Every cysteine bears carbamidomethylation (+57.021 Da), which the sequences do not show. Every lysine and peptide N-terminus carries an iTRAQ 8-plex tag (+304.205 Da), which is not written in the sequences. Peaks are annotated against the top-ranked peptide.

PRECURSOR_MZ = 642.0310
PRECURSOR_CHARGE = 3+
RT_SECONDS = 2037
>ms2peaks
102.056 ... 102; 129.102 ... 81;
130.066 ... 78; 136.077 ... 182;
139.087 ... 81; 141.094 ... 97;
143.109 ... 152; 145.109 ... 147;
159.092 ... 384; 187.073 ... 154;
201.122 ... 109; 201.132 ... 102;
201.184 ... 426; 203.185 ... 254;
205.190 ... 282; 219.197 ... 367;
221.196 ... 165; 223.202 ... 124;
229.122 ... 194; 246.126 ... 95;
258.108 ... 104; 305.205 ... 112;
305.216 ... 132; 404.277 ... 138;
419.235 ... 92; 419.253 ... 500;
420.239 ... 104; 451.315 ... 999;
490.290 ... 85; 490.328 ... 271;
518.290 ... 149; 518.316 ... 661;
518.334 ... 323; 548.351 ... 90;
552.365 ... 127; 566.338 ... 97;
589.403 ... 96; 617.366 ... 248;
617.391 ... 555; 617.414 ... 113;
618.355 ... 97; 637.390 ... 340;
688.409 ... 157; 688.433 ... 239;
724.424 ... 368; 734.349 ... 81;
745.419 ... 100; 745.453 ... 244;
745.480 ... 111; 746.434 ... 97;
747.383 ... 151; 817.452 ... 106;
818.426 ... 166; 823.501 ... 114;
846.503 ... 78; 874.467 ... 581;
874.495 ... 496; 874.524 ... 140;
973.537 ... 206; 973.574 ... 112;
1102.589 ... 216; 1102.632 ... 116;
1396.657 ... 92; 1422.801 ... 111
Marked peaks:
m/z 451.315: y1 +K
m/z 552.365: y2 +T
m/z 419.253: b1 +N
m/z 490.290: b2 +A
m/z 747.383: b4 +QE
m/z 818.426: b5 +A
Likeliest peptide: NAQEALQAIETK (0.99)
Modifications: only the fixed ones
Explained intensity: 15%
Cleavages seen: 6 of 11
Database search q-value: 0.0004
Stretches of unproven order: Q3-E4, L6-E10

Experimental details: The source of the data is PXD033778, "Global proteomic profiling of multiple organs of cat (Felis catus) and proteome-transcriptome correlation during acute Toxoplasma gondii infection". Sample: Felis catus. The protein sample was treated with trypsin for digestion. Instrument: TripleTOF 5600.